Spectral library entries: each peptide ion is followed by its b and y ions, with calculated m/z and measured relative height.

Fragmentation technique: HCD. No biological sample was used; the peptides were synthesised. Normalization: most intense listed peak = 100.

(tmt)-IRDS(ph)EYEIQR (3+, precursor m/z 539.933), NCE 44
175.119,100 <y1>
307.695,36 <b3^2>
416.262,26 <y3>
545.304,22 <y4>
250.181,18 <b2^2>
343.254,17 <b1>
708.367,16 <y5>
303.178,12 <y2>
837.410,5 <y6>
614.382,3 <b3>
499.355,2 <b2>
537.247,2 <b6^2>
391.194,1 <b4^2>

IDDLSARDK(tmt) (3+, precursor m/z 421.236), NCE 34
574.809,100 <y8^2>
517.296,49 <y7^2>
459.782,34 <y6^2>
403.240,9 <y5^2>
229.118,4 <b2>
376.276,4 <y1>
344.145,3 <b3>
491.303,3 <y2>
359.724,2 <y4^2>

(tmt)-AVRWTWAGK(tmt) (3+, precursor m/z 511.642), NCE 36
690.414,100 <y4>
504.334,86 <y3>
433.297,69 <y2>
278.692,30 <b3^2>
376.276,23 <y1>
791.461,16 <y5>
977.541,14 <y6>
301.207,10 <b1>
400.276,10 <b2>
550.814,9 <b7^2>
616.859,6 <y8^2>
422.256,5 <b5^2>
556.377,5 <b3>
515.295,4 <b6^2>
579.325,4 <b8^2>
843.504,4 <b5>
371.732,3 <b4^2>
1100.620,3 <b7>
1157.642,3 <b8>
252.671,2 <y3^2>
345.710,2 <y4^2>
567.325,2 <y7^2>
1029.583,2 <b6>

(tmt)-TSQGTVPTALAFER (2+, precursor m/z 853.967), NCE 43
175.119,100 <y1>
704.378,92 <b5>
803.446,77 <b6>
331.218,46 <b1>
904.489,45 <y8>
603.330,36 <b4>
418.250,33 <b2>
546.308,27 <b3>
522.267,18 <y4>
304.162,15 <y2>
1161.626,15 <y11>
706.388,12 <y6>
451.230,11 <y3>
635.351,11 <y5>
1001.547,10 <b8>
1003.557,9 <y9>
1072.584,9 <b9>
1376.717,9 <y13>
1104.605,5 <y10>
1532.816,5 <b13>
807.436,4 <y7>
1185.668,4 <b10>
1289.685,4 <y12>
900.499,2 <b7>

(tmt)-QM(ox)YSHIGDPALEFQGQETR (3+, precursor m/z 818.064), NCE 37
1275.633,100 <y11>
589.279,83 <b8^2>
755.360,71 <b4>
865.416,59 <y7>
446.713,58 <b5^2>
994.459,46 <y8>
589.794,44 <y10^2>
590.289,43 <y5>
433.212,40 <y7^2>
276.167,31 <y2>
175.119,29 <y1>
668.328,29 <b3>
1107.543,29 <y9>
673.324,23 <b10^2>
892.418,21 <b5>
358.229,19 <b1>
505.264,19 <b2>
1178.580,19 <y10>
1447.681,18 <y13>
718.348,15 <y6>
531.766,12 <b7^2>
503.255,10 <b6^2>
637.805,9 <b9^2>
120.081,6 <imm. F>

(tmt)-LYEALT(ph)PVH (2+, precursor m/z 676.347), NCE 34
156.077,100 <y1>
352.198,24 <y3>
706.397,22 <b4>
635.360,16 <b3>
819.481,12 <b5>
343.254,8 <b1>
255.145,5 <y2>
506.318,5 <b2>
1196.617,3 <b8>

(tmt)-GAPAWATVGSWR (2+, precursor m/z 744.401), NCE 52
287.192,100 <b1>
358.229,75 <b2>
526.319,69 <b4>
175.119,49 <y1>
712.398,15 <b5>
455.282,14 <b3>
361.198,8 <y2>
505.252,7 <y4>
783.435,7 <b6>
604.320,5 <y5>
448.230,3 <y3>
776.405,3 <y7>
705.368,2 <y6>
884.483,2 <b7>

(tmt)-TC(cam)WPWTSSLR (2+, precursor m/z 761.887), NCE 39
491.249,100 <b2>
677.328,98 <b3>
175.119,97 <y1>
846.447,77 <y7>
331.218,48 <b1>
1192.557,20 <y9>
1032.526,18 <y8>
462.267,15 <y4>
563.315,15 <y5>
960.460,15 <b5>
375.235,13 <y3>
288.203,12 <y2>
749.394,10 <y6>
1061.508,8 <b6>
1348.656,8 <b9>
774.381,5 <b4>
1148.540,5 <b7>
1235.572,5 <b8>
423.727,2 <y7^2>